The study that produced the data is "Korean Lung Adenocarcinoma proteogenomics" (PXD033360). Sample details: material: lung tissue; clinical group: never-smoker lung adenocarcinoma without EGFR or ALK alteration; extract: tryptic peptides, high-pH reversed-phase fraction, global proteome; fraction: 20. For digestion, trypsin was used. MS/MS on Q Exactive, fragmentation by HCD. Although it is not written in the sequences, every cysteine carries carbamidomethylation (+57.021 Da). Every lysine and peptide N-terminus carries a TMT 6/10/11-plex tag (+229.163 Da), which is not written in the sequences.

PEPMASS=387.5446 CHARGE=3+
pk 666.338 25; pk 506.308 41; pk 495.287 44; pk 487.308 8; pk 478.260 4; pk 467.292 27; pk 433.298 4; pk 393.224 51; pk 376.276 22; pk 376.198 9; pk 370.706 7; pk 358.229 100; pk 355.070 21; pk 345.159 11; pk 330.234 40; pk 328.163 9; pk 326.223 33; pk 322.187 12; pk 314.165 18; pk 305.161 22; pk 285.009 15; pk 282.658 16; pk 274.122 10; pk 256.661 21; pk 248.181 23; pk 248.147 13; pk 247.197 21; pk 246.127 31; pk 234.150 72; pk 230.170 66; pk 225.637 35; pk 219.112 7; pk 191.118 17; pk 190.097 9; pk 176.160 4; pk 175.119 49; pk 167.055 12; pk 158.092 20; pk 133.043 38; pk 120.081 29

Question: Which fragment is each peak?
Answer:
120.08 → imm F
133.04 → imm C(cam)
158.09 → y1-NH3
175.12 → y1
191.12 → AF-CO internal
219.11 → AF internal
230.17 → tag ion
246.13 → CL-CO internal
248.15 → b2^2
274.12 → CL internal
305.16 → y2-NH3
322.19 → y2
328.16 → b3^2
330.23 → a1
345.16 → CLA internal
358.23 → b1
376.20 → y3-NH3
393.22 → y3
467.29 → a2
478.26 → b2-NH3
495.29 → b2
506.31 → y4
666.34 → y5

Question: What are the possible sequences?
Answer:
1) QHCLAFR	secure